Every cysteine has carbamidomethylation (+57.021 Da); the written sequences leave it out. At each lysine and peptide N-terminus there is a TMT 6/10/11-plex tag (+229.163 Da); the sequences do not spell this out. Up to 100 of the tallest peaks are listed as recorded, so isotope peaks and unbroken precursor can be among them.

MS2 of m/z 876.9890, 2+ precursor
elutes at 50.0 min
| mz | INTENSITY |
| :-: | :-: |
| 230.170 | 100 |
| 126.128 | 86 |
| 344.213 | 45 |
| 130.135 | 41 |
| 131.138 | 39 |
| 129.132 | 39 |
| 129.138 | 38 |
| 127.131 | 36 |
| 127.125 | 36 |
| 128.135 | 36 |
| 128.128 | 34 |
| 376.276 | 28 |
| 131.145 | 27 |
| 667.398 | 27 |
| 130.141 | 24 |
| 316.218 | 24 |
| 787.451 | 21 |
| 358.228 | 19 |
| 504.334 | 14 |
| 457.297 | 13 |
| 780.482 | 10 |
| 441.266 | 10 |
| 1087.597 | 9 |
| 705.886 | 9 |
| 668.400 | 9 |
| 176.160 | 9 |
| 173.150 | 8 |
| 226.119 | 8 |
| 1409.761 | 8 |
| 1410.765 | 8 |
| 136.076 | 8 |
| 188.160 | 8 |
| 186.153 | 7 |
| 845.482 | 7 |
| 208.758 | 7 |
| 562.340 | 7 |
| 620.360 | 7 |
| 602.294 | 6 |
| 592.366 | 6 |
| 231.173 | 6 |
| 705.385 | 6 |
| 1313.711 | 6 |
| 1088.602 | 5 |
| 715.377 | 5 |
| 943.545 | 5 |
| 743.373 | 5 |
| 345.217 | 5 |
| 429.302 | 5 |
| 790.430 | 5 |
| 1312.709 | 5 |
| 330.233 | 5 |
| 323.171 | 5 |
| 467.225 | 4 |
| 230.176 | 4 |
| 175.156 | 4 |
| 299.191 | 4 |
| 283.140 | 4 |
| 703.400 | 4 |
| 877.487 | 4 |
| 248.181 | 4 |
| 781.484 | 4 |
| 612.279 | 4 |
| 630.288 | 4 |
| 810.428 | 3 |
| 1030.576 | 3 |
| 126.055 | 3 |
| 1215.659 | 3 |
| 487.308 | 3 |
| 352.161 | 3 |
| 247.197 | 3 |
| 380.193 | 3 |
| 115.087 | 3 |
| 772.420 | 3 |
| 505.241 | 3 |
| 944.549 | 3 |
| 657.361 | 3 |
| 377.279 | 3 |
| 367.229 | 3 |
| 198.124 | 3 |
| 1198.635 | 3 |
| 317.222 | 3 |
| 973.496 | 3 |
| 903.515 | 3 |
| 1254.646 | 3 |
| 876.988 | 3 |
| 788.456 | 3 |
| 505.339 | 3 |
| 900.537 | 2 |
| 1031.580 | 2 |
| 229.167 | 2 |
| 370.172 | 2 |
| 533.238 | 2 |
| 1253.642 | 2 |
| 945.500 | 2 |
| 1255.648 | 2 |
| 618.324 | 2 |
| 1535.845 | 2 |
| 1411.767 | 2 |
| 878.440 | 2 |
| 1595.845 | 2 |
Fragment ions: 126.128 (reporter ion) | 127.125 (reporter ion) | 127.131 (reporter ion) | 128.128 (reporter ion) | 128.135 (reporter ion) | 129.132 (reporter ion) | 129.138 (reporter ion) | 130.135 (reporter ion) | 130.141 (reporter ion) | 131.138 (reporter ion) | 131.145 (reporter ion) | 136.076 (immonium Y) | 230.170 (intact tag) | 231.173 (intact tag 13C) | 283.140 (int PQG) | 316.218 (a1) | 317.222 (a1 13C) | 323.171 (int PPQ) | 344.213 (b1) | 345.217 (b1 13C) | 370.172 (int PQGS) | 376.276 (y1) | 377.279 (y1 13C) | 380.193 (int PPQG) | 441.266 (b2) | 467.225 (int PPQGS) | 487.308 (y2-NH3) | 504.334 (y2) | 505.339 (y2 13C) | 533.238 (int PQGSY) | 630.288 (int PPQGSY) | 667.398 (y3) | 668.400 (y3 13C) | 705.385 (y10++) | 705.886 (y10++ 13C) | 780.482 (y4) | 781.484 (y4 13C) | 810.428 (b6) | 876.988 (prec++) | 877.487 (prec++ 13C) | 943.545 (y5) | 944.549 (y5 13C) | 945.500 (a7) | 973.496 (b7) | 1030.576 (y6) | 1031.580 (y6 13C) | 1087.597 (y7) | 1088.602 (y7 13C) | 1198.635 (y8-NH3) | 1215.659 (y8) | 1312.709 (y9) | 1313.711 (y9 13C) | 1409.761 (y10) | 1410.765 (y10 13C) | 1411.767 (y10 13C2)
Suggested sequence: NPPQGSYIYQK
ID confidence: 0.99
Theoretical neutral mass: 1751.9612 Da
Error: +1.3 ppm
Protein: Arf-GAP with Rho-GAP domain, ANK repeat and PH domain-containing protein 1 (ARAP1, Q96P48)
Observed mass: 1751.963 Da
Stretches of unproven order: none

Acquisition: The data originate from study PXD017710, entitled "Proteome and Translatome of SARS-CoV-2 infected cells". Species sampled: Homo sapiens. Conditions of this sample: run type: fraction series; material: cells; fraction: 5. Proteolysis was carried out with trypsin. Spectra were recorded on Q Exactive HF using HCD fragmentation.